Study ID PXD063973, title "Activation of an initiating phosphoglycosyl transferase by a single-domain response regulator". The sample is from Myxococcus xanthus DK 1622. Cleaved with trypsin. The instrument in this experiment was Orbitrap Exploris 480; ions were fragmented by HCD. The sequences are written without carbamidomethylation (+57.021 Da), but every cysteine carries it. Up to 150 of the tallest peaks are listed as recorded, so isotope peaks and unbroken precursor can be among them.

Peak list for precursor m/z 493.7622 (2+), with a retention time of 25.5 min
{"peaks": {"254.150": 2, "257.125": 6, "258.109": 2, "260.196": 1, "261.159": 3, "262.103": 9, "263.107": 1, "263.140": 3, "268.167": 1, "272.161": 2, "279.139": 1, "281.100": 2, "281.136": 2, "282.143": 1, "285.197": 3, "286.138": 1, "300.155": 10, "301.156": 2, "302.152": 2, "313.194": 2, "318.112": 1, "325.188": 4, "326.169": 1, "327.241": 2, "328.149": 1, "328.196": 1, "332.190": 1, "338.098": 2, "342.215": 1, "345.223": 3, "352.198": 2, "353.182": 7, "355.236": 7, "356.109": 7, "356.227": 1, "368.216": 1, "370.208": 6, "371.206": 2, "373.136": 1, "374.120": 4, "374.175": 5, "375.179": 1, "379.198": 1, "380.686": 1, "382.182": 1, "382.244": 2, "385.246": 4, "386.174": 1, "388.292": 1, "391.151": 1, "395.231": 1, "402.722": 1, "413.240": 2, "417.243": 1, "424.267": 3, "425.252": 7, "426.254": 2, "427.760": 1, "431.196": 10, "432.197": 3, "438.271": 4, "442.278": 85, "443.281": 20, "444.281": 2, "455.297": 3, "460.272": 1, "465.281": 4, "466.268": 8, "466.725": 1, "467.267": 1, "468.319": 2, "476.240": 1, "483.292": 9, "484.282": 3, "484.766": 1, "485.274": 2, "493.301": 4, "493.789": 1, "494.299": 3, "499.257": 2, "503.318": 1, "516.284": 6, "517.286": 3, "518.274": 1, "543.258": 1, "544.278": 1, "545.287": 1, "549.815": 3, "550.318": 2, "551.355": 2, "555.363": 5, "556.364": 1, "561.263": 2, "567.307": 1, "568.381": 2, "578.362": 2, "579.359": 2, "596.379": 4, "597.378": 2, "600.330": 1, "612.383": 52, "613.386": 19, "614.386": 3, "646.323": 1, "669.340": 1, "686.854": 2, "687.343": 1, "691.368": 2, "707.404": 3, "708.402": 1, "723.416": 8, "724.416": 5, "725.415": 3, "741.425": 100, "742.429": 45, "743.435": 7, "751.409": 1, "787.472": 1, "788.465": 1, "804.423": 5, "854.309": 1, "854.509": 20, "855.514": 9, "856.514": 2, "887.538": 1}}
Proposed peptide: QGALLLEQD (prob. 85%); or something else (prob. 15%)
Elemental formula: C42H71N11O16 | From protein: Bifunctional ligase/repressor BirA (birA, P06709) | Location: 295-303 | Termini: one end was not made by the enzyme | Order taken from the database: Q1-A3, Q8-D9
Ions assigned: 262.103 y2, 483.292 b5, 466.268 b5-17, 353.182 b4-17, 257.125 b3, 370.208 b4, 465.281 b5-18, 596.379 b6, 374.120 y3-17, 455.297 a5, 707.404 b7-18, 352.198 b4-18, 578.362 b6-18, 568.381 a6, 597.378 b6+i, 373.136 y3-18, 467.267 b5-17+i, 342.215 a4, 708.402 b7-18+i, 263.107 y2+i